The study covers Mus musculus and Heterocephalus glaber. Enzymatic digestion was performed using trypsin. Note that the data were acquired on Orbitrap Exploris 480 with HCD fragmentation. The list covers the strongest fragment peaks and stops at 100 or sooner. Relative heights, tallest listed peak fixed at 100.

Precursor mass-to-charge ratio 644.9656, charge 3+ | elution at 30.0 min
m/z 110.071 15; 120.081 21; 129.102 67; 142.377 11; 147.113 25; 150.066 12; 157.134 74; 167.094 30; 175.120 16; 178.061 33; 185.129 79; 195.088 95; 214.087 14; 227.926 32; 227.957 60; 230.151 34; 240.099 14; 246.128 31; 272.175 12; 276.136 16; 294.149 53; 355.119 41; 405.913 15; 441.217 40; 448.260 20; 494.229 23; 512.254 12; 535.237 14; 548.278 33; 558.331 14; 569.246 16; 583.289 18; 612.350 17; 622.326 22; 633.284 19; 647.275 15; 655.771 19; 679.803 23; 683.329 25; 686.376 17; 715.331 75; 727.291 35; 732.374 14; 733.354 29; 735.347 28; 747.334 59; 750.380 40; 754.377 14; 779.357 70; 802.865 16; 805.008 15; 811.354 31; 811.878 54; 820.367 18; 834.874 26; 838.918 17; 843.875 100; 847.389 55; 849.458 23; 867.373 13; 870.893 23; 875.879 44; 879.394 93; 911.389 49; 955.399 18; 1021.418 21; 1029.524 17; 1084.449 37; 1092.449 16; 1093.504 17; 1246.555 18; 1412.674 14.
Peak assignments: y_1 147.113, y_2 294.149, y_4 494.229, y_5 622.326, y_6 750.380, y_7 849.458, y_9 1093.504, y_13(2+) 733.354, b_2 195.088, b_3 355.119, b_3(2+) 178.061, b_7 727.291, b_9 955.399, b_10 1084.449, b_15(2+) 820.367, y_1-H2O 129.102, y_2-CH4SO 230.151, y_5-CH4SO 558.331, y_6-H2O 732.374, y_9-CH4SO 1029.524, b_12-H2O(2+) 647.275, b_14-NH3(2+) 747.334, b_15-H2O(2+) 811.354, a_2 167.094, immonium H 110.071
Plausible peptides: {"GHC[+57.0215]LSDGLDEVQKAEM[+15.9949]K": "99%"}
Elemental formula: C78H129N23O30S2 | Cleavages seen: 12 of 16 | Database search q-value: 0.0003 | Observed mass: 1931.875 Da